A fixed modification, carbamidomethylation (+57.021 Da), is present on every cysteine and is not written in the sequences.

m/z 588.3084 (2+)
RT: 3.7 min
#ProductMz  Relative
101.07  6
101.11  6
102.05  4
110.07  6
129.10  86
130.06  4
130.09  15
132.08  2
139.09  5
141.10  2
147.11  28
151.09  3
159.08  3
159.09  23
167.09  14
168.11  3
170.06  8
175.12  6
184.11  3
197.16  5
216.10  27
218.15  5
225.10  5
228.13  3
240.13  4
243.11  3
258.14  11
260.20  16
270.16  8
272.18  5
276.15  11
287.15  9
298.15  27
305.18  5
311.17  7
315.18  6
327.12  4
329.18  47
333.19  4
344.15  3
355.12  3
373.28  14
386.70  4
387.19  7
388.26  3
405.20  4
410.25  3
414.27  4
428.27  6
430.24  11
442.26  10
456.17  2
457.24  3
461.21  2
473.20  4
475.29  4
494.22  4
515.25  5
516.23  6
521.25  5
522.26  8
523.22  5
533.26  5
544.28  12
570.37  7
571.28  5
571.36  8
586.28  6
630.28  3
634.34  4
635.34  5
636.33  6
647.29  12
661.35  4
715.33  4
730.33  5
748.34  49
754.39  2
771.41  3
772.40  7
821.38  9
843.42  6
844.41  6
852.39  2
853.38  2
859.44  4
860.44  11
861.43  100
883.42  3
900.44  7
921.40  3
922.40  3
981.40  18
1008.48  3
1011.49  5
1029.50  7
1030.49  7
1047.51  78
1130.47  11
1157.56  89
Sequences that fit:
* KWLTNQEEK: 99%
Modifications: none
Precursor neutral mass: 1174.602 Da
Assignments: y1 (147.11), y2 (276.15), y3 (405.20), y4 (533.26), y5 (647.29), y6 (748.34), y7 (861.43), y8 (1047.51), b2 (315.18), b3 (428.27), b6 (771.41), b7 (900.44), b8 (1029.50), b8++ (515.25), y1-H2O (129.10), y1-NH3 (130.09), y2-H2O (258.14), y3-H2O (387.19), y4-NH3 (516.23), y5-NH3 (630.28), y6-H2O (730.33), y7-H2O (843.42), y7-NH3 (844.41), y8-NH3 (1030.49), b2-NH3 (298.15), b3-H2O (410.25), b6-NH3 (754.39), b7-NH3 (883.42), b8-H2O (1011.49), a1 (101.11), internal TN (216.10), internal NQ (243.11), internal LTN-H2O (311.17), internal LTN (329.18), internal TNQ (344.15), internal LTNQ (457.24), internal TNQE (473.20), imm. Q (101.07), imm. E (102.05), imm. W (159.09)

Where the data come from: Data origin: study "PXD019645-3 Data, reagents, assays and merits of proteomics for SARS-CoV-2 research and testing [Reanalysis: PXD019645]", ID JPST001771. Sample conditions: material: cells. Digest: trypsin. Analysis was carried out on Orbitrap Fusion Lumos.